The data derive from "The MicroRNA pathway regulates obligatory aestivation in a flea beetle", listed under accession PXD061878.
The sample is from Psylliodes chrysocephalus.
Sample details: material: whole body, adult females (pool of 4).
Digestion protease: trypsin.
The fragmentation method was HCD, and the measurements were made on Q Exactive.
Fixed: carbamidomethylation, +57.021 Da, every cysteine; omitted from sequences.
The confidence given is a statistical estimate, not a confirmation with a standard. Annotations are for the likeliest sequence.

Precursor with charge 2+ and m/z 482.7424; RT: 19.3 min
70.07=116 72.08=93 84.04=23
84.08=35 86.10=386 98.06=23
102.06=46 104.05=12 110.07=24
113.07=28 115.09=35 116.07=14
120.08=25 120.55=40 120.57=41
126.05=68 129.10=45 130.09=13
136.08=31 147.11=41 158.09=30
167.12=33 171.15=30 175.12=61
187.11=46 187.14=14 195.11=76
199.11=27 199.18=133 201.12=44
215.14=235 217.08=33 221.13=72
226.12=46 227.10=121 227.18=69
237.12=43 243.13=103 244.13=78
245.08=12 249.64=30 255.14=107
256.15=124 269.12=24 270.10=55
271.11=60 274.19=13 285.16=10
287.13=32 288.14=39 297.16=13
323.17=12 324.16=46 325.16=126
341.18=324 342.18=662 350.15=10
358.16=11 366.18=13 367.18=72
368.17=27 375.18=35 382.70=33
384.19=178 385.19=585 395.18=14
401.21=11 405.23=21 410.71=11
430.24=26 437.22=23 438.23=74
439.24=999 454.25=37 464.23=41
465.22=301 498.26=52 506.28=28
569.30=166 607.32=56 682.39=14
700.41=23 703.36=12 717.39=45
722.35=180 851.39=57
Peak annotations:
72.08,imm(V)
84.04,imm(E-H2O)
86.10,imm(L/I)
102.06,imm(E)
104.05,imm(M)
158.09,y1-NH3
175.12,y1
215.14,a2
243.13,b2
274.19,y2
358.16,b3
405.23,y3
506.28,y4
607.32,y5
722.35,y6
851.39,y7
Best hit: LEDTTMVR
Conf.: secure, 99%
Chemical formula: C39H69N11O15S; Precursor error: +0.7 ppm; Share of listed intensity explained: 19%; Bond coverage: 7 of 7; Protein match: T-complex protein 1 subunit epsilon (PSYICH_LOCUS14974, A0A9P0GH00); Residues: 220-227; Protein's organism: Psylliodes chrysocephalus